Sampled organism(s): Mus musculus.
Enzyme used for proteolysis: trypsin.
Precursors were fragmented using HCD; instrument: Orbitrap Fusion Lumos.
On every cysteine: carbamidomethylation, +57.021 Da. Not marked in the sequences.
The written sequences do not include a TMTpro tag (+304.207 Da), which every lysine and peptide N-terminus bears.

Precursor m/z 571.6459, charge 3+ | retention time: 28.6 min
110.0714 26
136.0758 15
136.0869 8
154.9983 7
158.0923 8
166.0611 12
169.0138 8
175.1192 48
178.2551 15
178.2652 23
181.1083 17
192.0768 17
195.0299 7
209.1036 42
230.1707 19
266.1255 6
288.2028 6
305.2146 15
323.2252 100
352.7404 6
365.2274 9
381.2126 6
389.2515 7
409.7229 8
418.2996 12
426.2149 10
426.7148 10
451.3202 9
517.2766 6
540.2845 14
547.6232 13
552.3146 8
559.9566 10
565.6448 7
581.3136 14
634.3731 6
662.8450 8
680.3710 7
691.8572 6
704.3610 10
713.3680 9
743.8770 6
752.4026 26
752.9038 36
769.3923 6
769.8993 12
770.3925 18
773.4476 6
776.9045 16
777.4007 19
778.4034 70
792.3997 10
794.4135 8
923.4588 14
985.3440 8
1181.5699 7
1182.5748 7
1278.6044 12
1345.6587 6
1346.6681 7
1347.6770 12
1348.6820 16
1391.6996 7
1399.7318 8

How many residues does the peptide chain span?
11 residues long.

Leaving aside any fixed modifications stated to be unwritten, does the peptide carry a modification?
None.

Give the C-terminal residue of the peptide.
It is arginine (R).

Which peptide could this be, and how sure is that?
LSERENQYTLR, confident

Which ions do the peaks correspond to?
imm Y at 136.0758, y1-NH3 at 158.0923, y1 at 175.1192, y2 at 288.2028, whole tag at 305.2146, y3 at 389.2515, b1 at 418.2996, y8^2 at 540.2845, y4 at 552.3146, precursor-H2O^3 at 565.6448, b7^2 at 581.3136, b3 at 634.3731, b8^2 at 662.8450, y5 at 680.3710, b9-H2O^2 at 704.3610, b9^2 at 713.3680, b4-NH3 at 773.4476, y6 at 794.4135, y7 at 923.4588, y10-NH3 at 1278.6044

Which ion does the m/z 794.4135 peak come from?
m/z 794.4135, ion y6, the last 6 residues (NQYTLR), charge 1+.

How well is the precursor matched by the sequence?
m/z calculated: 571.6465. Resulting error: -1.1 ppm.

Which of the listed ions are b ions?
b1, b3, b7, b8 and b9.